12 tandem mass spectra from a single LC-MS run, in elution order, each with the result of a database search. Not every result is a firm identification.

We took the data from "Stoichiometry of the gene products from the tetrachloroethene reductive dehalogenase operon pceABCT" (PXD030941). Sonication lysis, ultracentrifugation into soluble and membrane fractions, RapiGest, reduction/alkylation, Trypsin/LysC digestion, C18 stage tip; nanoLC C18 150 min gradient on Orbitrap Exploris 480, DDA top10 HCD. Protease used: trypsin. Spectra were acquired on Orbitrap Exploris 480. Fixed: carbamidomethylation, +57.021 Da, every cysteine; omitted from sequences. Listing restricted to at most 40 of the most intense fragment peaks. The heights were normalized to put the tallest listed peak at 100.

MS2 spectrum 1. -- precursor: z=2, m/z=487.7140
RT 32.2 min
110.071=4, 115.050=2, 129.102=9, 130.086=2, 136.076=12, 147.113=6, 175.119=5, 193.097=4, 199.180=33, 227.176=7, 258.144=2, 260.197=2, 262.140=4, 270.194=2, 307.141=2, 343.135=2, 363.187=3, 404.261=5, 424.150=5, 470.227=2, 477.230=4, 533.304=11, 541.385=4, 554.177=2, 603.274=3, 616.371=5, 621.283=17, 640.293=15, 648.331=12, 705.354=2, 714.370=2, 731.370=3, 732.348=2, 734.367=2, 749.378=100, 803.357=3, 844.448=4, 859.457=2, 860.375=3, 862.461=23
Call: GGGYYNSEK (prob. 0.99)
Labelled peaks:
147.113: y1
363.187: y3
477.230: y4
640.293: y5
803.357: y6
860.375: y7
115.050: b2
129.102: y1-18
130.086: y1-17
258.144: y2-18
136.076: imm. Y

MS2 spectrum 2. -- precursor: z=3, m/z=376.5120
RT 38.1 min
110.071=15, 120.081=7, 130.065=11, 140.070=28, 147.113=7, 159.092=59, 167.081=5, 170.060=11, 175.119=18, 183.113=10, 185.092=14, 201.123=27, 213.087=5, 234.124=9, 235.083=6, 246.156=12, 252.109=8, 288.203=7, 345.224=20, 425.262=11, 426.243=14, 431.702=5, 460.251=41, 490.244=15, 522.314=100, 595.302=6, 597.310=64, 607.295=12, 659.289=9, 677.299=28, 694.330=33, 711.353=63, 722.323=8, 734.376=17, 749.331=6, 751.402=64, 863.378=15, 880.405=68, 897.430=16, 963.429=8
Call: ETWNHDVAR (prob. 0.99)
Labelled peaks:
175.119: y1
246.156: y2
345.224: y3
460.251: y4
597.310: y5
711.353: y6
897.430: y7
694.330: y6-17
880.405: y7-17
213.087: b2-18
252.109: internal-NH
110.071: imm. H
159.092: imm. W

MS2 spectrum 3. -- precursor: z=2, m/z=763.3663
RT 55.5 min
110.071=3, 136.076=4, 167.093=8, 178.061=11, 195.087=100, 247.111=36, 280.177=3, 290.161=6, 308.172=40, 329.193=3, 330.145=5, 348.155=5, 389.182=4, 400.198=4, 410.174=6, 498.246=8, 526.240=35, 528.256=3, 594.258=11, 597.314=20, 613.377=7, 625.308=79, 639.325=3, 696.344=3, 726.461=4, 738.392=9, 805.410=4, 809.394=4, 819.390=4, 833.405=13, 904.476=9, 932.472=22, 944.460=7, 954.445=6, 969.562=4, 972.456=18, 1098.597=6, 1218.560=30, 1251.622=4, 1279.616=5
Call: GHIPGAYHVPSYPM (prob. 0.99)
Labelled peaks:
247.111: y2
410.174: y3
594.258: y5
1218.560: y11
195.087: b2
308.172: b3
696.344: b7
833.405: b8
932.472: b9
1279.616: b12
290.161: b3-18
167.093: a2
280.177: a3
805.410: a8
904.476: a9
1251.622: a12
330.145: internal-PSY-18
348.155: internal-PSY
389.182: internal-PGAY
400.198: internal-YHV
526.240: internal-PGAYH
625.308: internal-PGAYHV
110.071: imm. H
136.076: imm. Y

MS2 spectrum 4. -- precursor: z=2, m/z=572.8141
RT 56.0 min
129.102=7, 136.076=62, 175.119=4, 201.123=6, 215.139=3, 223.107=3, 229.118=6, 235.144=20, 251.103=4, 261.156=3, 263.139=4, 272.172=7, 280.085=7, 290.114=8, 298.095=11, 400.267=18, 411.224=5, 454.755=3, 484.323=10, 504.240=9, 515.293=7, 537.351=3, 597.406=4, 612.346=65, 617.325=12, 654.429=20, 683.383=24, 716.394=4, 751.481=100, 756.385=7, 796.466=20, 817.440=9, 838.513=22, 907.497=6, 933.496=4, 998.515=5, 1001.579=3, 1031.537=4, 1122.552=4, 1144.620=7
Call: LDVTVLGADNK (prob. 0.90)
Labelled peaks:
261.156: y2
504.240: y5
617.325: y6
716.394: y7
817.440: y8
1031.537: y10
229.118: b2
998.515: b10
129.102: y1-18
411.224: b4-18
201.123: a2
1144.620: p

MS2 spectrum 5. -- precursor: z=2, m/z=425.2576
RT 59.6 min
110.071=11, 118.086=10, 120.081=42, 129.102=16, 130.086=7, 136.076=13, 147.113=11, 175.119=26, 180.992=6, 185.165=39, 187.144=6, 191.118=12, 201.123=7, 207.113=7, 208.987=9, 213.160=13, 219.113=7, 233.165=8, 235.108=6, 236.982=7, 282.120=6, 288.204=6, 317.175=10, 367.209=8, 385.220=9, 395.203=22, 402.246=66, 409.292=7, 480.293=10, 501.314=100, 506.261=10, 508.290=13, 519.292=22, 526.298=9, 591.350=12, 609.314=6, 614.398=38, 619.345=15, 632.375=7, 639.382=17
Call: KYDVIIV (prob. 0.60)
Labelled peaks:
118.086: y1
506.261: b4
619.345: b5
213.160: y2-18
591.350: a5
136.076: imm. Y

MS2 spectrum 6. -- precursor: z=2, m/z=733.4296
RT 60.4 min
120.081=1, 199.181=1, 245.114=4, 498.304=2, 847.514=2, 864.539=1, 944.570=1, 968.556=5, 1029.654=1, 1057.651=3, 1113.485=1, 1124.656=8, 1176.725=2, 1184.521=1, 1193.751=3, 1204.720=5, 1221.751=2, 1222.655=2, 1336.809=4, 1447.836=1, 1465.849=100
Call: LIDRPIRPLFPE (prob. 0.90)
Labelled peaks:
245.114: y2
968.556: y8
1124.656: y9
498.304: b4
864.539: b7
1221.751: b10
1222.655: y10-17
847.514: b7-17
944.570: b8-17
1057.651: b9-17
1204.720: b10-17
199.181: a2
1193.751: a10
1465.849: p
120.081: imm. F

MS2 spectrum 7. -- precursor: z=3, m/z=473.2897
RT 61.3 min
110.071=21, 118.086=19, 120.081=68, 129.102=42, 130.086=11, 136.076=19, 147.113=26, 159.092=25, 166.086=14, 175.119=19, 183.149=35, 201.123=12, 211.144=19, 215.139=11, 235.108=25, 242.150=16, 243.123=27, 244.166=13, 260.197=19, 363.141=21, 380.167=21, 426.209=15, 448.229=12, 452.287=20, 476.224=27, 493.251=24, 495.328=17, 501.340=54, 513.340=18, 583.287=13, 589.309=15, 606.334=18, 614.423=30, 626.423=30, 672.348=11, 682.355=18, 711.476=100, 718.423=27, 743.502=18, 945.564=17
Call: QNHLLTPILQIK (prob. 0.99)
Labelled peaks:
147.113: y1
260.197: y2
501.340: y4
614.423: y5
711.476: y6
380.167: b3
493.251: b4
606.334: b5
129.102: y1-18
130.086: y1-17
363.141: b3-17
476.224: b4-17
589.309: b5-17
452.287: internal-PILQ
110.071: imm. H

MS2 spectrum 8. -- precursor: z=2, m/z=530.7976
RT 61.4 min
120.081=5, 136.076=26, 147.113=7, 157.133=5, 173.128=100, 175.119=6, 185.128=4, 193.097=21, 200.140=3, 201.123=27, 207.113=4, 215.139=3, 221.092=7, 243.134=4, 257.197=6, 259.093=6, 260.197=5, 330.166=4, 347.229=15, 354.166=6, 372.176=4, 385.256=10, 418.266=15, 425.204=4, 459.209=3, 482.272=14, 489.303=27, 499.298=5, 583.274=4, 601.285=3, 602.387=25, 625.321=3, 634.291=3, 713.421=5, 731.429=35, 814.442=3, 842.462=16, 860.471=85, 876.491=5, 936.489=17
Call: SLEELAASLK (prob. 0.99)
Labelled peaks:
147.113: y1
260.197: y2
347.229: y3
418.266: y4
489.303: y5
602.387: y6
731.429: y7
860.471: y8
201.123: b2
330.166: b3
459.209: b4
713.421: y7-18
842.462: y8-18
625.321: b6-18
173.128: a2
157.133: internal-LA-28
185.128: internal-LA
215.139: internal-LE-28
243.134: internal-LE
259.093: internal-EE
354.166: internal-LEE-18
372.176: internal-LEE

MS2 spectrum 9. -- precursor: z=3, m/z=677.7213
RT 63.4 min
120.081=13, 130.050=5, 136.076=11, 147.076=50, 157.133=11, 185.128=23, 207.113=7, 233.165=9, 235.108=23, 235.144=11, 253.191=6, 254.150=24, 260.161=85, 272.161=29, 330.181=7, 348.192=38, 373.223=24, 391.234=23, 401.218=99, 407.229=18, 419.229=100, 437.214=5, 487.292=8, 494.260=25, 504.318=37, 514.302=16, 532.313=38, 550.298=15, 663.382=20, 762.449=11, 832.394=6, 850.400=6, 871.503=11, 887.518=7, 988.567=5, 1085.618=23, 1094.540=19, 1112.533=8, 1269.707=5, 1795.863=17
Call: HEVAILVPSPTASQELIVK (prob. 0.90)
Labelled peaks:
887.518: y8
988.567: y9
1085.618: y10
1269.707: y12
437.214: b4
550.298: b5
663.382: b6
762.449: b7

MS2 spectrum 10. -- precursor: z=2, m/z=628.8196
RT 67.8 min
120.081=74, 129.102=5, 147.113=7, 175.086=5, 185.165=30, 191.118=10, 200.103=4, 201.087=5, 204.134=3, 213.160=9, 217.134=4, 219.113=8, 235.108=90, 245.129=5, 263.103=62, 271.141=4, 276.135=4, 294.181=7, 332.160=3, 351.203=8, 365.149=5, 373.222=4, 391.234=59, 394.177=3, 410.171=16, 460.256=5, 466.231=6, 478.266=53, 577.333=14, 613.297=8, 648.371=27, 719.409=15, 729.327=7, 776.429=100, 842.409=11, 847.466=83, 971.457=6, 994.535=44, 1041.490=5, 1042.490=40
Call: DFFAGAAVSPFK (prob. 0.99)
Labelled peaks:
147.113: y1
294.181: y2
391.234: y3
478.266: y4
577.333: y5
648.371: y6
719.409: y7
776.429: y8
847.466: y9
994.535: y10
263.103: b2
410.171: b3
129.102: y1-18
373.222: y3-18
460.256: y4-18
351.203: y7-18^2
235.108: a2
191.118: internal-FA-28
200.103: internal-AGA
217.134: internal-PF-28
219.113: internal-FA
245.129: internal-PF
271.141: internal-AGAA
276.135: internal-FAG
332.160: internal-SPF
120.081: imm. F

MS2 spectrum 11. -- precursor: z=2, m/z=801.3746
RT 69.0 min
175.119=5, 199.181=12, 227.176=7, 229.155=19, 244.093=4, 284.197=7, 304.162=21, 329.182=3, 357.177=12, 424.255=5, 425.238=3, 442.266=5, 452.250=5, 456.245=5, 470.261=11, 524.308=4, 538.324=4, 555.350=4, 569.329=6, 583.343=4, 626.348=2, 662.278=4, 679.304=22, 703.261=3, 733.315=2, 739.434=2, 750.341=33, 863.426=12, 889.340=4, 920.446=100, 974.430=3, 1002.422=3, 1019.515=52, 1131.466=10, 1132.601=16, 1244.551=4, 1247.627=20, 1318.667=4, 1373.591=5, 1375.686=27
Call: GQYGHCWIEIEPL (prob. 0.90)
Labelled peaks:
229.155: y2
703.261: b6
889.340: b7
1002.422: b8
1131.466: b9
1244.551: b10
1373.591: b11
974.430: a8

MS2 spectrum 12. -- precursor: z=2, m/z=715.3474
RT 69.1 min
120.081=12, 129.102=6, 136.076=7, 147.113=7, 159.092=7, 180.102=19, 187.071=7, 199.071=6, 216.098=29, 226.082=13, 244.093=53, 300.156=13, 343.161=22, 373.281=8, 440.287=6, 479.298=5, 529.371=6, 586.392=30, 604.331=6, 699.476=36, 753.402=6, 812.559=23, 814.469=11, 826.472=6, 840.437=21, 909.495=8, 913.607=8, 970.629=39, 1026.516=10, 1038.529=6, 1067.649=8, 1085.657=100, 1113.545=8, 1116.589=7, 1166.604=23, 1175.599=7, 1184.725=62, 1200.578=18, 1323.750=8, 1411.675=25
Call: QTSSWSNFFLGR (prob. 0.90)
Labelled peaks:
753.402: y6
840.437: y7
1026.516: y8
1113.545: y9
1200.578: y10
120.081: imm. F
159.092: imm. W